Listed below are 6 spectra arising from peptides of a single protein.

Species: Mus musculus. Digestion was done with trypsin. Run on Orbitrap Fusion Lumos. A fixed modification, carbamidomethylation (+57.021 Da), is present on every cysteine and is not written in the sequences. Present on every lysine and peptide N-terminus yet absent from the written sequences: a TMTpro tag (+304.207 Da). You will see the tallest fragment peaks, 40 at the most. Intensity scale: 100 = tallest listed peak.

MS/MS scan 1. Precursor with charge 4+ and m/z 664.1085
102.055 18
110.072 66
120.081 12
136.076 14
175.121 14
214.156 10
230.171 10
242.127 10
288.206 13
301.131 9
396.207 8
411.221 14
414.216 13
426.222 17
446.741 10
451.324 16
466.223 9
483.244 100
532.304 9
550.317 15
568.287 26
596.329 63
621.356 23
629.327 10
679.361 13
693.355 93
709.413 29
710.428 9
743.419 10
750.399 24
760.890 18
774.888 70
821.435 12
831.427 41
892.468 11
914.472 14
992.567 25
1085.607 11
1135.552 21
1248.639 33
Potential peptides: {"SASAEAANEIHYIPSVLIGGHGR": "99%"}
What each peak is:
| m/z | ion |
|---|---|
| 175.121 | y1 |
| 426.222 | y4 |
| 483.244 | y5 |
| 242.127 | y5²⁺ |
| 596.329 | y6 |
| 709.413 | y7 |
| 992.567 | y10 |
| 550.317 | b3 |
| 621.356 | b4 |
| 750.399 | b5 |
| 821.435 | b6 |
| 892.468 | b7 |
| 1135.552 | b9 |
| 1248.639 | b10 |
| 693.355 | b11²⁺ |
| 774.888 | b12²⁺ |
| 831.427 | b13²⁺ |
| 466.223 | y5-NH3 |
| 532.304 | b3-H2O |
| 914.472 | b15-H2O²⁺ |
| 301.131 | int. HY |
| 414.216 | int. IHY |
| 102.055 | imm E |
| 110.072 | imm H |
| 136.076 | imm Y |

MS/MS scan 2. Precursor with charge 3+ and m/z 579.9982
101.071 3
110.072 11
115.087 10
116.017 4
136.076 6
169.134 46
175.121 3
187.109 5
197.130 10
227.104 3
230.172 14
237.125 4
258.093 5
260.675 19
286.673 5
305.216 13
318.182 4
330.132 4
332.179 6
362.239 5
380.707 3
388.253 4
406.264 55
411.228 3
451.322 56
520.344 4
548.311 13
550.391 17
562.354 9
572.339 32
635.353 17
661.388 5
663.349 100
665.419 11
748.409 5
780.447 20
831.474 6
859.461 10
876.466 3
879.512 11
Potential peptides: {"TPCPVVDDVK": "99%"}
What each peak is:
| m/z | ion |
|---|---|
| 451.322 | y1 |
| 550.391 | y2 |
| 665.419 | y3 |
| 780.447 | y4 |
| 879.512 | y5 |
| 406.264 | b1 |
| 663.349 | b3 |
| 635.353 | a3 |
| 169.134 | int. PV-CO |
| 197.130 | int. PV |
| 258.093 | int. PC |
| 330.132 | int. VDD |
| 411.228 | int. PVVD |
| 305.216 | tag ion |

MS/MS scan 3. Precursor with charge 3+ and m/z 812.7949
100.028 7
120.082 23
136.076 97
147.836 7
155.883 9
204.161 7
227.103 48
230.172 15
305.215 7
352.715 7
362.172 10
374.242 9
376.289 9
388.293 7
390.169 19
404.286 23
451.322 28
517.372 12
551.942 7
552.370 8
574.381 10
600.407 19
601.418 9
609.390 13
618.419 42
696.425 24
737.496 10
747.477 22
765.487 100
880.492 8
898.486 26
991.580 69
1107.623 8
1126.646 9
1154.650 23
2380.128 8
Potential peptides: {"VLTFPEYIASLSDSGTK": "99%"}
What each peak is:
| m/z | ion |
|---|---|
| 451.322 | y1 |
| 552.370 | y2 |
| 609.390 | y3 |
| 696.425 | y4 |
| 898.486 | y6 |
| 404.286 | b1 |
| 517.372 | b2 |
| 618.419 | b3 |
| 765.487 | b4 |
| 991.580 | b6 |
| 1154.650 | b7 |
| 600.407 | b3-H2O |
| 747.477 | b4-H2O |
| 376.289 | a1 |
| 737.496 | a4 |
| 1126.646 | a7 |
| 227.103 | int. PE |
| 390.169 | int. PEY |
| 120.082 | imm F |
| 136.076 | imm Y |
| 305.215 | tag ion |

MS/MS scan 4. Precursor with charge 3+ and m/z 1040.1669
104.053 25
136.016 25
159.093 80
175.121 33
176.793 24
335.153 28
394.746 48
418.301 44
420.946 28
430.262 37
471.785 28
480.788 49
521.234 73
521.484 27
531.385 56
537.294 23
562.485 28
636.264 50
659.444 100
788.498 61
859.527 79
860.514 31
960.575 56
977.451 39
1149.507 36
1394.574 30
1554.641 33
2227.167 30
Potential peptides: {"LLQEATMSSLWCSGTGDVIEDWCR": "99%"}
What each peak is:
| m/z | ion |
|---|---|
| 175.121 | y1 |
| 335.153 | y2 |
| 521.234 | y3 |
| 636.264 | y4 |
| 977.451 | y7 |
| 1149.507 | y9 |
| 1554.641 | y13 |
| 418.301 | b1 |
| 531.385 | b2 |
| 659.444 | b3 |
| 788.498 | b4 |
| 859.527 | b5 |
| 960.575 | b6 |
| 104.053 | imm M |
| 159.093 | imm W |

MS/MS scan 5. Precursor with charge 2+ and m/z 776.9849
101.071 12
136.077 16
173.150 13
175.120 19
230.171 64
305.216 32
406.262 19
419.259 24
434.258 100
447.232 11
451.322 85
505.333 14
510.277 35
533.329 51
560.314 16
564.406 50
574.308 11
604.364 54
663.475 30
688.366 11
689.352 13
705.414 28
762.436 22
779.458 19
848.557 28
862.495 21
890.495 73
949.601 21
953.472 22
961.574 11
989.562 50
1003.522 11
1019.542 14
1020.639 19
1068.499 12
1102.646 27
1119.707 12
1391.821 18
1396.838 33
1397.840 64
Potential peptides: {"EVATGQVLK": "99%"}
What each peak is:
| m/z | ion |
|---|---|
| 451.322 | y1 |
| 564.406 | y2 |
| 663.475 | y3 |
| 848.557 | y5 |
| 949.601 | y6 |
| 1020.639 | y7 |
| 1119.707 | y8 |
| 434.258 | b1 |
| 533.329 | b2 |
| 604.364 | b3 |
| 705.414 | b4 |
| 762.436 | b5 |
| 890.495 | b6 |
| 989.562 | b7 |
| 1102.646 | b8 |
| 406.262 | a1 |
| 505.333 | a2 |
| 862.495 | a6 |
| 101.071 | imm Q |
| 305.216 | tag ion |
Probably mixed in: RIEGSGDQIDTYELSGGAR [z=3] - y1 175.120, y5 447.232, y6 560.314, y9 953.472, b7 1019.542, y10 1068.499

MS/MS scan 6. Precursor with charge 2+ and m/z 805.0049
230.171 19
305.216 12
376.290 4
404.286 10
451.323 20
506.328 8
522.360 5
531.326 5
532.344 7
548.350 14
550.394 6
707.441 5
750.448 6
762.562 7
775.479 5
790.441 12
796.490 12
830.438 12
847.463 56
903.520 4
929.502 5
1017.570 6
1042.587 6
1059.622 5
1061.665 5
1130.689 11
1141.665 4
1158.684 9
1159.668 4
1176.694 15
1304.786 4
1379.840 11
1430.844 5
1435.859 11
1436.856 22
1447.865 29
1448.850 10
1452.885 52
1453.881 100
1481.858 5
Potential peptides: {"SRPSDVIVK": "95%"}
What each peak is:
| m/z | ion |
|---|---|
| 451.323 | y1 |
| 550.394 | y2 |
| 1061.665 | y7 |
| 531.326 | y7²⁺ |
| 548.350 | b2 |
| 847.463 | b5 |
| 1059.622 | b7 |
| 1158.684 | b8 |
| 830.438 | b5-NH3 |
| 929.502 | b6-NH3 |
| 1042.587 | b7-NH3 |
| 1141.665 | b8-NH3 |
| 1130.689 | a8 |
| 796.490 | precursor-NH3²⁺ |
| 305.216 | tag ion |

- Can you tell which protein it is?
  Astrotactin-1 (Astn1, Q61137).

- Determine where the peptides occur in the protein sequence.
  SASAEAANEIHYIPSVLIGGHGR (192-214), EVATGQVLK (746-754), VLTFPEYIASLSDSGTK (915-931), LLQEATMSSLWCSGTGDVIEDWCR (989-1012), SRPSDVIVK (1142-1150), TPCPVVDDVK (1151-1160).

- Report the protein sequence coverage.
  7%, that is 92 of 1302 residues.